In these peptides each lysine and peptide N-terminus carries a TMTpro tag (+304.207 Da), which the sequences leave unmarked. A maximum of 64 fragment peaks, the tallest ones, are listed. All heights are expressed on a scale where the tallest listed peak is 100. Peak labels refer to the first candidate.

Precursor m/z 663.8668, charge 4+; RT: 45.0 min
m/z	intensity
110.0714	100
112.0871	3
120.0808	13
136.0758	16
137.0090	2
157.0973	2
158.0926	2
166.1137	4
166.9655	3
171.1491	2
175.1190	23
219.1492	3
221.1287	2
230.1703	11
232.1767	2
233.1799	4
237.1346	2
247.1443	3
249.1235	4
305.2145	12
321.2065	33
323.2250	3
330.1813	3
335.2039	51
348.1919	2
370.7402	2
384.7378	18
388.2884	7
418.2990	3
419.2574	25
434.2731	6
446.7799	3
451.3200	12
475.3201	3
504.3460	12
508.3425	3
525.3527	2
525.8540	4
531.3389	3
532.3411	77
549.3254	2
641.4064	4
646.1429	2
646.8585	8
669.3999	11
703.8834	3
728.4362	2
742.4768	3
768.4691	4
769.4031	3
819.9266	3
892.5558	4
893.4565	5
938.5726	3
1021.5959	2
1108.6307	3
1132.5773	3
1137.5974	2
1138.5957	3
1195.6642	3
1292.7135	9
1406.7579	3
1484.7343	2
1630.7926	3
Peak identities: y1 +R at 175.1190, y5 at 892.5558, y5^2 at 446.7799, y6 +E at 1021.5959, y7 +S at 1108.6307, y8 +S at 1195.6642, y9 +P at 1292.7135, y9^2 at 646.8585, y10 +N at 1406.7579, y10^2 at 703.8834, y11^2 +M at 769.4031, y12^2 +T at 819.9266, y13^2 +F at 893.4565, b1 +N at 419.2574, b2 +L at 532.3411, b3 +H at 669.3999, b3^2 at 335.2039, b4 +V at 768.4691, b4^2 at 384.7378, b5^2 +V at 434.2731, y1-NH3 at 158.0926, b7-H2O^2 at 549.3254, a2 at 504.3460, a3 at 641.4064, internal VF-CO at 219.1492, internal FT-CO at 221.1287, internal HV at 237.1346, internal VF at 247.1443, internal FT at 249.1235, internal VFT-H2O at 330.1813, internal VFT at 348.1919, imm(H) at 110.0714, imm(R-NH3) at 112.0871, imm(F) at 120.0808, tag ion at 305.2145
Possible peptides:
1. NLHVVFTMNPSSEGLKDR: 0.99
Mods: only the fixed ones; Molecular formula: C104[13C]14H192N28[15N]4O34S; Monoisotopic mass: 2651.4351 Da; Mass error: +1.1 ppm; Explained intensity: 75%; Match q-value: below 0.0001; Taxon: Homo sapiens; Precursor neutral mass: 2651.438 Da; Order not fixed by the main ion series: G14-D17

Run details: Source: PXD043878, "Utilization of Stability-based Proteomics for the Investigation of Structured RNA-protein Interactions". Organism(s): Homo sapiens. Conditions of this sample: strain: LNCaP; material: nuclear lysate. enzyme=trypsin. Acquisition details: instrument Orbitrap Exploris 480, fragmentation HCD.